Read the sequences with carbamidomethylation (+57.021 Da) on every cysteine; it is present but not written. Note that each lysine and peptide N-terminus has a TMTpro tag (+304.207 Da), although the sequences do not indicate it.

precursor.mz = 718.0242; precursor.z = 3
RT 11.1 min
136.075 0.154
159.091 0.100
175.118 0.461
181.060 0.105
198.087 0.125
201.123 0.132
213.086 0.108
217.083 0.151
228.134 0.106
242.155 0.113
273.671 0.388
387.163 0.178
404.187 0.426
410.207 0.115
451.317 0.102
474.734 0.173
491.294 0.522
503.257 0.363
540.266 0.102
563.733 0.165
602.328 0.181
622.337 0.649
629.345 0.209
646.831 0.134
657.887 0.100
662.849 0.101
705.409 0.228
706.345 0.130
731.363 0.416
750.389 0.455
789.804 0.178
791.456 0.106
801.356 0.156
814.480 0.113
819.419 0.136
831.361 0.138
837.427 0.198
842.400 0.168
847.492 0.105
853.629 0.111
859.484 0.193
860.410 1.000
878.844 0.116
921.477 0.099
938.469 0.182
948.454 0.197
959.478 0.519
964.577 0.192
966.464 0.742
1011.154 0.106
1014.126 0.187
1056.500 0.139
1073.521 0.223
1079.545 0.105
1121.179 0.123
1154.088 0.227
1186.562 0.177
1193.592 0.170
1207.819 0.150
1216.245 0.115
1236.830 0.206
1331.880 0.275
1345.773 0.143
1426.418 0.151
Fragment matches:
mz,ion
175.12,y1 +R
404.19,y3 +ND
503.26,y4 +V
602.33,y5 +V
731.36,y6 +E
860.41,y7 +E
959.48,y8 +V
1073.52,y9 +N
491.29,b1 +W
622.34,b2 +M
750.39,b3 +Q
837.43,b4 +S
966.46,b5 +E
1079.55,b6 +L
1193.59,b7 +N
387.16,y3-NH3
842.40,y7-H2O
1056.50,y9-NH3
819.42,b4-H2O
948.45,b5-H2O
938.47,a5
217.08,internal SE
228.13,internal LN
159.09,W immonium
Likeliest peptide: WMQSELNVEEVVNDR
Estimated confidence: very strong, 99%
Alternatives: nothing close
Modified residues: only the fixed ones | Formula: C86[13C]7H147N23[15N]2O31S | Monoisotopic mass: 2151.0591 Da | Precursor mass error: -3.9 ppm | Explained intensity: 56% | Bonds covered: 13 of 14 | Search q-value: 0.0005 | Protein match: Protein MIX23 (MIX23, Q4VC31) | Location: 111-125 | Protein's organism: Homo sapiens

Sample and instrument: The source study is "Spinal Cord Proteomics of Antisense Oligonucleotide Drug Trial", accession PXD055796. Sample organism: Homo sapiens. Sample conditions: run type: fraction series; material: spinal cord tissue; extract: high-pH reversed-phase peptide fraction; fraction: 60. Digestion of the proteins employed trypsin. The peptide ions were fragmented by HCD; the mass spectrometer was Orbitrap Astral.